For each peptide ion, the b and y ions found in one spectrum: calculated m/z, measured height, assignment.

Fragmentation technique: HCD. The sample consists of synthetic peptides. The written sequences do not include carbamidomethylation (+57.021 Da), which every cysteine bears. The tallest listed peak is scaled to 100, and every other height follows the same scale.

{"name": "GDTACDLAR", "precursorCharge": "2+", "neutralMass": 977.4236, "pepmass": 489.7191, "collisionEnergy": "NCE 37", "productMz": [806.383, 705.335, 634.298, 474.267, 359.240, 353.171, 345.140, 317.652, 274.103, 246.156, 175.119, 173.056], "ab": [14, 51, 100, 39, 48, 1, 1, 6, 14, 14, 29, 12], "annotation": ["y7", "y6", "y5", "y4", "y3", "y6(2+)", "b4", "y5(2+)", "b3", "y2", "y1", "b2"]}

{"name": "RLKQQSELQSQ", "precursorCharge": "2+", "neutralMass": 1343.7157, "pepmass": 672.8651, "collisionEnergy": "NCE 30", "productMz": [1198.654, 1111.622, 983.563, 870.479, 654.405, 599.831, 556.315, 526.346, 492.285, 475.251, 435.743, 398.287, 362.167, 270.192, 234.108, 147.076], "ab": [18, 74, 62, 64, 17, 35, 53, 18, 20, 12, 12, 20, 18, 9, 100, 37], "annotation": ["b10", "b9", "b8", "b7", "b5", "b10(2+)", "b9(2+)", "b4", "b8(2+)", "y4", "b7(2+)", "b3", "y3", "b2", "y2", "y1"]}

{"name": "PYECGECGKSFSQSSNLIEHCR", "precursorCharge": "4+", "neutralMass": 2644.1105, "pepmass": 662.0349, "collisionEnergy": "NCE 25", "productMz": [966.399, 909.857, 850.026, 795.672, 782.862, 752.658, 714.335, 637.293, 601.251, 472.209, 390.166, 261.123], "ab": [20, 40, 60, 100, 40, 40, 40, 20, 80, 20, 20, 40], "annotation": ["b17(2+)", "b16(2+)", "y21(3+)", "y20(3+)", "y13(2+)", "y19(3+)", "y5", "y16(3+)", "y4", "y3", "b3", "b2"]}

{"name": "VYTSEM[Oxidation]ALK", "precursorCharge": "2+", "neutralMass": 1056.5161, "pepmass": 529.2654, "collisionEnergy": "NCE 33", "productMz": [958.455, 795.392, 694.344, 607.312, 478.269, 364.187, 331.234, 263.139, 260.197, 147.113], "ab": [23, 100, 33, 10, 10, 4, 10, 30, 7, 15], "annotation": ["y8", "y7", "y6", "y5", "y4", "b3", "y3", "b2", "y2", "y1"]}

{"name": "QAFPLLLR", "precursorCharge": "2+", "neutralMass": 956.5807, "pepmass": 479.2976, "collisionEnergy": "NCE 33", "productMz": [829.529, 758.492, 611.424, 514.371, 401.287, 379.750, 347.171, 306.216, 288.203, 200.103, 175.119], "ab": [7, 41, 100, 21, 22, 3, 12, 35, 11, 15, 19], "annotation": ["y7", "y6", "y5", "y4", "y3", "y6(2+)", "b3", "y5(2+)", "y2", "b2", "y1"]}

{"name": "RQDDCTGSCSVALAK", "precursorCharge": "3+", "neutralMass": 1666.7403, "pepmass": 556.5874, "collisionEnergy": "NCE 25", "productMz": [993.503, 920.353, 892.456, 835.434, 833.321, 776.299, 748.402, 725.806, 675.252, 669.264, 633.746, 588.372, 577.271, 515.221, 501.340, 497.255, 460.680, 446.731, 418.221, 417.164, 402.271, 400.194, 388.653, 374.705, 338.129, 331.234, 285.167, 258.114, 218.150, 147.113], "ab": [17, 22, 96, 63, 49, 44, 98, 4, 62, 14, 3, 100, 3, 51, 23, 18, 28, 14, 22, 10, 40, 5, 8, 26, 10, 20, 4, 11, 37, 18], "annotation": ["y10", "b8", "y9", "y8", "b7", "b6", "y7", "b13(2+)", "b5", "b12(2+)", "b11(2+)", "y6", "y11(2+)", "b4", "y5", "y10(2+)", "b8(2+)", "y9(2+)", "y8(2+)", "b7(2+)", "y4", "b3", "b6(2+)", "y7(2+)", "b5(2+)", "y3", "b2", "b4(2+)", "y2", "y1"]}

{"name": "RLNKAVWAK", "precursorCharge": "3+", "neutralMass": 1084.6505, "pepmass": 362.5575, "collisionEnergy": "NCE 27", "productMz": [682.436, 583.367, 574.335, 512.330, 503.298, 470.280, 434.761, 404.229, 384.235, 351.719, 341.722, 292.187, 287.671, 270.192, 256.669, 252.152, 218.150, 147.113], "ab": [13, 25, 64, 78, 89, 17, 10, 100, 57, 7, 14, 72, 4, 32, 6, 5, 54, 69], "annotation": ["b6", "b5", "y5", "b4", "y4", "b8(2+)", "b7(2+)", "y3", "b3", "y6(2+)", "b6(2+)", "b5(2+)", "y5(2+)", "b2", "b4(2+)", "y4(2+)", "y2", "y1"]}

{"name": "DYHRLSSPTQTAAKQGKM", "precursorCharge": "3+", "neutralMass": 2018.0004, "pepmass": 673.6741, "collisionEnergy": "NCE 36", "productMz": [1185.565, 1063.556, 1057.506, 962.509, 935.482, 871.434, 870.962, 859.406, 834.450, 802.433, 778.894, 772.374, 733.403, 679.328, 662.365, 643.810, 624.324, 593.286, 591.328, 580.808, 572.258, 529.257, 481.758, 478.733, 463.233, 430.206, 417.729, 416.156, 386.690, 367.205, 343.174, 335.175, 331.686, 296.168, 286.632, 279.098, 278.153, 150.058], "ab": [5, 5, 18, 8, 4, 10, 4, 56, 45, 3, 7, 42, 38, 6, 42, 8, 100, 27, 31, 7, 24, 31, 3, 14, 28, 41, 8, 15, 24, 9, 9, 23, 4, 19, 9, 6, 18, 57], "annotation": ["b10", "y10", "b9", "y9", "b17(2+)", "b16(2+)", "y16(2+)", "b7", "y8", "y15(2+)", "b14(2+)", "b6", "y7", "b12(2+)", "y6", "b11(2+)", "y12(2+)", "b10(2+)", "y5", "y11(2+)", "b4", "b9(2+)", "y9(2+)", "b8(2+)", "y4", "b7(2+)", "y8(2+)", "b3", "b6(2+)", "y7(2+)", "b5(2+)", "y3", "y6(2+)", "y5(2+)", "b4(2+)", "b2", "y2", "y1"]}

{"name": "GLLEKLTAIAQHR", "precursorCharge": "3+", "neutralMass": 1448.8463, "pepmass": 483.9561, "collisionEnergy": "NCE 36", "productMz": [1037.621, 909.526, 826.503, 796.442, 755.466, 695.395, 654.419, 640.378, 624.358, 583.836, 541.334, 519.314, 511.274, 455.267, 440.236, 413.239, 398.725, 348.201, 312.682, 312.178, 284.197, 256.140, 175.119, 171.113, 156.593], "ab": [3, 29, 11, 51, 5, 32, 7, 3, 36, 3, 3, 9, 100, 2, 30, 4, 2, 2, 6, 17, 6, 7, 28, 13, 2], "annotation": ["y9", "y8", "b8", "y7", "b7", "y6", "b6", "y11(2+)", "y5", "y10(2+)", "b5", "y9(2+)", "y4", "y8(2+)", "y3", "b4", "y7(2+)", "y6(2+)", "y5(2+)", "y2", "b3", "y4(2+)", "y1", "b2", "y2(2+)"]}